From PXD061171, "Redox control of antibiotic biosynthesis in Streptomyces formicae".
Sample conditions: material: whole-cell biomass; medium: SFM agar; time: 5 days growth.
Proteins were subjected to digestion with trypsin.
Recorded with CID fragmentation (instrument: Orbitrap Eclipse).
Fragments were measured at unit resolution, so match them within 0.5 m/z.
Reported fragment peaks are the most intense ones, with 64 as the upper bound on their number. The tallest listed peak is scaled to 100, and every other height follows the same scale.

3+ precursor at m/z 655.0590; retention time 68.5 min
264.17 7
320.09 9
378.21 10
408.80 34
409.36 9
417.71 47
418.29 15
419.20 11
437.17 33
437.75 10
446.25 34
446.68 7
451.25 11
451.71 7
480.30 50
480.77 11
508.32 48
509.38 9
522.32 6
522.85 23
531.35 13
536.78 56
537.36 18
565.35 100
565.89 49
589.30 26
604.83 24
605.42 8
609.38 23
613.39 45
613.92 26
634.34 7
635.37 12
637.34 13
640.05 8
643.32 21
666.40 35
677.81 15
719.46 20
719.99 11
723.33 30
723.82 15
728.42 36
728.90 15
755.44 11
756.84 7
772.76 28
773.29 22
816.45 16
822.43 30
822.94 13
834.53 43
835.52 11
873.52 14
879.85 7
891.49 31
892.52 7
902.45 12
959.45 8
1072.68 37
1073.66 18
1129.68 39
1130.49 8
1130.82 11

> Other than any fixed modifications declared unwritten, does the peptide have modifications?
Yes; a TMTpro tag on the N-terminus and a TMTpro tag on K14.

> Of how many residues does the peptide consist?
Its length is 14 residues.

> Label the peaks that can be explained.
451.25 y1; 508.32 y2; 609.38 y3; 666.40 y4; 834.53 y6; 417.71 y6 2+; 891.49 y7; 446.25 y7 2+; 531.35 y9 2+; 755.44 b4; 378.21 b4 2+; 902.45 b5; 451.71 b5 2+; 959.45 b6; 480.30 b6 2+; 1072.68 b7; 536.78 b7 2+; 1129.68 b8; 565.35 b8 2+; 613.92 b9 2+; 677.81 b11 2+; 728.42 b12 2+; 756.84 b13 2+; 816.45 y6-H2O; 873.52 y7-H2O; 522.32 y9-H2O 2+; 604.83 y10 2+ or b9-H2O 2+; 719.46 y5-H2O or b12-H2O 2+; 509.38 y2 M+1; 835.52 y6 M+1; 892.52 y7 M+1; 1073.66 b7 M+1; 1130.49 b8 M+1

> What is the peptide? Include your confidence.
1) (tmtpro)-HTIVFGIGPAGTGK(tmtpro) (near certain, 99%)

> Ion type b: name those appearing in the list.
b4, b5, b6, b7, b8, b9, b11, b12 and b13.

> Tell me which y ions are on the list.
y1, y2, y3, y4, y6, y7 and y9.